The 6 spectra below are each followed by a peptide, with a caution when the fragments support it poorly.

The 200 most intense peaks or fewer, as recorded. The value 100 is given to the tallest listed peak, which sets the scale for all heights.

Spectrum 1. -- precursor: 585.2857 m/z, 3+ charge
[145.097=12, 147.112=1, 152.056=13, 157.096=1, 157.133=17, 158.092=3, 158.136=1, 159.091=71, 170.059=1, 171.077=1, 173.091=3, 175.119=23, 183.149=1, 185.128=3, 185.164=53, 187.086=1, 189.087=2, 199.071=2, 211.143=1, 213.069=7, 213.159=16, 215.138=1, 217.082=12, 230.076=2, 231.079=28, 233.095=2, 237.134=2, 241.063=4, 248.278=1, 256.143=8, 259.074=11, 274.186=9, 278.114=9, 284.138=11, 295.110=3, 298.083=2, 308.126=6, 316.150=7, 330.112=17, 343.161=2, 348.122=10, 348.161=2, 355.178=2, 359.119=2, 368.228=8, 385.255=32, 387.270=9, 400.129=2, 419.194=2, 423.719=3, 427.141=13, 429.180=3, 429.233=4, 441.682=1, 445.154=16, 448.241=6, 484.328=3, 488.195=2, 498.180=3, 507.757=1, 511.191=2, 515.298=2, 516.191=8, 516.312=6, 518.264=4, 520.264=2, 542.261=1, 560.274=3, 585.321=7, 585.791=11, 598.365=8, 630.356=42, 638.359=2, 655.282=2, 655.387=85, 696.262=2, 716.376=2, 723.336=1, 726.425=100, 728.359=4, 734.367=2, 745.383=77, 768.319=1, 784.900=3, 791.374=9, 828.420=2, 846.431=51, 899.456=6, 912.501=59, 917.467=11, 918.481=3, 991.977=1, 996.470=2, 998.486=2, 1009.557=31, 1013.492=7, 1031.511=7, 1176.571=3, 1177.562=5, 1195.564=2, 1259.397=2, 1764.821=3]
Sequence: IVDTMYNATN[Deamidated]NELVR (0.99)
Peak identities: 175.119 (y1 +R), 274.186 (y2 +V), 387.270 (y3 +L), 516.312 (y4 +E), 630.356 (y5 +N), 745.383 (y6 +N[Deamidated]), 846.431 (y7 +T), 423.719 (y7++), 917.467 (y8 +A), 1031.511 (y9 +N), 213.159 (b2 +IV), 429.233 (b4 +DT), 560.274 (b5 +M), 723.336 (b6 +Y), 158.092 (y1-NH3), 728.359 (y6-NH3), 828.420 (y7-H2O), 899.456 (y8-H2O), 1013.492 (y9-H2O), 1176.571 (y10-H2O), 542.261 (b5-H2O), 185.164 (a2), 316.150 (internal VDT), 330.112 (internal DTM-H2O), 348.122 (internal DTM), 359.119 (internal N[Deamidated]NE)

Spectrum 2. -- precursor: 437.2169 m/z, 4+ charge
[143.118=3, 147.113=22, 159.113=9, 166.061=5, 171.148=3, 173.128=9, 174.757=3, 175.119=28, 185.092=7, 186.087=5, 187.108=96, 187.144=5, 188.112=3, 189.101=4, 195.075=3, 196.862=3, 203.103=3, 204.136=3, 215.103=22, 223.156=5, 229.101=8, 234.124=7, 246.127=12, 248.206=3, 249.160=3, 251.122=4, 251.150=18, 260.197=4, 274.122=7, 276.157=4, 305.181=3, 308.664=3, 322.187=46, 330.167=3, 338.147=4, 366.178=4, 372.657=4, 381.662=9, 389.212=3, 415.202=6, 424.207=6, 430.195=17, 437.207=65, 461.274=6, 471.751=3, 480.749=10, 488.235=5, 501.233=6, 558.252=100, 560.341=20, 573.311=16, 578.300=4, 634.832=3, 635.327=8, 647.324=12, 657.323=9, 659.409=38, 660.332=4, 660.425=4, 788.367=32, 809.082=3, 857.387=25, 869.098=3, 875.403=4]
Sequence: LHDLHGDSITVGAD[Dehydrated]GEK (0.85) or none of these (0.15)
Peak identities: 147.113 (y1 +K), 276.157 (y2 +E), 430.195 (y4 +D[Dehydrated]G), 501.233 (y5 +A), 251.122 (y5++), 558.252 (y6 +G), 657.323 (y7 +V), 251.150 (b2 +LH), 366.178 (b3 +D), 308.664 (b5++ +LH), 788.367 (b7 +GD), 875.403 (b8 +S), 330.167 (b9+++ +I), 857.387 (b8-H2O), 223.156 (a2)

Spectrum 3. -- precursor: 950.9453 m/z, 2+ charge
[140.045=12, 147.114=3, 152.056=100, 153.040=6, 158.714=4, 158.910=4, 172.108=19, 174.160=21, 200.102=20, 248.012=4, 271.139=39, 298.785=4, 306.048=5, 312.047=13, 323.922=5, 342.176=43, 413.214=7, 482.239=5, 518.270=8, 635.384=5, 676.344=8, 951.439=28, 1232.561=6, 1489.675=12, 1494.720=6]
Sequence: [Carbamidomethyl]-AAAAASAVNDYYGTWGQK (0.40) or none of these (0.60)
Peak identities: 147.114 (y1 +K), 518.270 (y4 +WGQ), 676.344 (y6 +GT), 200.102 (b2 +[Carbamidomethyl]-AA), 271.139 (b3 +A), 342.176 (b4 +A), 413.214 (b5 +A), 172.108 (a2)

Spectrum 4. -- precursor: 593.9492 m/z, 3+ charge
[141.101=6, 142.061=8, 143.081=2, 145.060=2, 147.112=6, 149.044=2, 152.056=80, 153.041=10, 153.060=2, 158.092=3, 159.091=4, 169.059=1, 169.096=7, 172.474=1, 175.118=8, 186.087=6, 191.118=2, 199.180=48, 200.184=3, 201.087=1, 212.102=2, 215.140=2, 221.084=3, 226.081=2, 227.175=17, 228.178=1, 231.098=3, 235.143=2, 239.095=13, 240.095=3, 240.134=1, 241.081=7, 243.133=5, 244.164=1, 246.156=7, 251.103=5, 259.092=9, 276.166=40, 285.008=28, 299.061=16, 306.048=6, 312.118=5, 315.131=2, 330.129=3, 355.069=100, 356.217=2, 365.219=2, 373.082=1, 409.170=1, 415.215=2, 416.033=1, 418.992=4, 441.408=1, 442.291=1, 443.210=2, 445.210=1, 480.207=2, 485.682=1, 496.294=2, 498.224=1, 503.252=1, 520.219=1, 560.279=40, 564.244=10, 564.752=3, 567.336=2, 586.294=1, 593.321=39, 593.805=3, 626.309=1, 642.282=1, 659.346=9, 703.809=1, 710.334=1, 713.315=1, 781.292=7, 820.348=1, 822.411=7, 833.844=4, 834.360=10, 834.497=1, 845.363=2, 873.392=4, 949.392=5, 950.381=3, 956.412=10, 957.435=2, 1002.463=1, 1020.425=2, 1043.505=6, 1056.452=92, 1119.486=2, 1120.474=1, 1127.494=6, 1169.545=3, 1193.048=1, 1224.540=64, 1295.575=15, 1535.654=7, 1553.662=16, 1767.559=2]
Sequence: IIEEAPAPNMEH[Carbamidomethyl]DTR (0.50) or IIEEAPAPNM[Carbamidomethyl]EHDTR (0.20) or IIEEAPAPNME[Carbamidomethyl]HDTR (0.05) or none of these (0.25)
Positional isomers that this scan does not fully resolve.
Peak identities (top candidate): 175.118 (y1 +R), 276.166 (y2 +T), 845.363 (y6), 480.207 (y7++ +N), 1056.452 (y8 +P), 1127.494 (y9 +A), 564.244 (y9++), 1224.540 (y10 +P), 1295.575 (y11 +A), 1553.662 (y13 +EE), 227.175 (b2 +II), 356.217 (b3 +E), 158.092 (y1-NH3), 520.219 (y8-NH3++), 703.809 (y12-H2O++), 1535.654 (y13-H2O), 199.180 (a2), 240.134 (internal APA), 312.118 (internal EEA-H2O), 330.129 (internal EEA), 443.210 (internal IEEA), 781.292 (internal PNMEH[Carbamidomethyl]D), 200.184 (a2 isotope), 228.178 (b2 isotope)

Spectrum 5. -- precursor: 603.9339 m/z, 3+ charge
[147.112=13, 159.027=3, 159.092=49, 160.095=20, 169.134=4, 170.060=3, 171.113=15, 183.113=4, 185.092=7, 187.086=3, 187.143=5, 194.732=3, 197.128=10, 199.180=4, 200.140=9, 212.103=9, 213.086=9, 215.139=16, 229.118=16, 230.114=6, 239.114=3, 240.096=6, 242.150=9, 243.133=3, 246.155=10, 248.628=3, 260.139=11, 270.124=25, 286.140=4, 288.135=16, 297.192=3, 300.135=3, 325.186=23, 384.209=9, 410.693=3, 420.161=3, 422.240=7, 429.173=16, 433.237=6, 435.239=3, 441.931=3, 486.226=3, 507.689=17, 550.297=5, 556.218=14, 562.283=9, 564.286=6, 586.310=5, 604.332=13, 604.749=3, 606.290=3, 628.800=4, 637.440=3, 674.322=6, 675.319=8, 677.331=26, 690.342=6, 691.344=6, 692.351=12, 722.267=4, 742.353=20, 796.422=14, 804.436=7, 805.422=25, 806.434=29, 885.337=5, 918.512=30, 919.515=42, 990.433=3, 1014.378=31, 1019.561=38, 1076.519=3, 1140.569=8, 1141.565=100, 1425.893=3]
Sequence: VDRPDDYEPPVQQEV, carrying an aluminium ion in place of three protons (+23.958 Da) at an undetermined site (0.40) or none of these (0.60)
Peak identities: 796.422 (y7), 722.267 (b6), 885.337 (b7 +Y), 1014.378 (b8 +E), 507.689 (b8++), 556.218 (b9++ +P), 229.118 (y2-H2O), 486.226 (y4-NH3)

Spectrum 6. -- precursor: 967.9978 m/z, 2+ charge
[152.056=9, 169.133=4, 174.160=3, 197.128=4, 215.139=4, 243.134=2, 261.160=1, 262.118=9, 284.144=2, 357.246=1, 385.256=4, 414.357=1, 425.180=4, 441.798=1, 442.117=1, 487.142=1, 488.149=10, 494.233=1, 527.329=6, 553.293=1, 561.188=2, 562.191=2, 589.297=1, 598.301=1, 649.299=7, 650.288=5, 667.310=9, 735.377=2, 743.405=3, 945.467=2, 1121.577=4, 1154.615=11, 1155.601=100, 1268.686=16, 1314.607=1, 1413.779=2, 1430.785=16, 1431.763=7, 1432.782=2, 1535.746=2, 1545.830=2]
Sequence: ELFNYLPLSN[Deamidated]TDAAPIR (0.95)
Peak identities: 385.256 (y3 +PIR), 527.329 (y5 +AA), 743.405 (y7 +TD), 945.467 (y9 +SN[Deamidated]), 1155.601 (y11 +PL), 1268.686 (y12 +L), 243.134 (b2 +EL), 667.310 (b5 +FNY), 649.299 (b5-H2O), 650.288 (b5-NH3), 215.139 (a2), 261.160 (internal LF), 262.118 (internal FN), 425.180 (internal FNY)

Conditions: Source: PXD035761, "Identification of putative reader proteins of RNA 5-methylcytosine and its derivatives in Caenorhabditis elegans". In terms of species, the sample is from Caenorhabditis elegans. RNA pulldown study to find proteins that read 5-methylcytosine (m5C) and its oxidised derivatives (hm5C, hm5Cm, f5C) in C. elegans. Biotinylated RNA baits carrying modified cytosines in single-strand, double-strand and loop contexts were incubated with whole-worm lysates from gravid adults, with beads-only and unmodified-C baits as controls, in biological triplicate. Proteins were subjected to digestion with trypsin. What were the spectra measured on? Q Exactive. Processing: isotope clusters collapsed and converted to charge 1; other peaks left as measured.